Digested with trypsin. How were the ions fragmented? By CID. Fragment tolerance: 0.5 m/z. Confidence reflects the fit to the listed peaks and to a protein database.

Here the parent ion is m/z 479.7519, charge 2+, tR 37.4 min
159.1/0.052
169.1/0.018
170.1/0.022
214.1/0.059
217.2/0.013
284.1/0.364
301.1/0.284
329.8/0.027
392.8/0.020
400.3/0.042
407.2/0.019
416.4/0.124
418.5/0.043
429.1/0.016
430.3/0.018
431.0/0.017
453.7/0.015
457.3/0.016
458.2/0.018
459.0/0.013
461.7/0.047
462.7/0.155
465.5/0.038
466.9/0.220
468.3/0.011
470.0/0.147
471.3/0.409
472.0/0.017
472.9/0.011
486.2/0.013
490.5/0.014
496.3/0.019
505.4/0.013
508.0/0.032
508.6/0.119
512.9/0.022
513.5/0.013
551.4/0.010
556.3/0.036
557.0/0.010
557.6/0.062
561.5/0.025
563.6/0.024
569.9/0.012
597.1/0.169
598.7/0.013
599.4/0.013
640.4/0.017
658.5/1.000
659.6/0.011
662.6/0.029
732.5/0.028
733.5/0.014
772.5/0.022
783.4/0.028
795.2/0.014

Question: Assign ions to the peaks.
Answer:
- y(5), 561.5
- y(6), 658.5
- y(6)++, 329.8
- y(7), 772.5
- b(2), 301.1
- b(2)-NH3, 284.1
- y(6) 13C, 659.6

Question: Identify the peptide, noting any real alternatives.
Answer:
  WNPATLEK (98%)

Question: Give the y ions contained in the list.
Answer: y5, y6 and y7.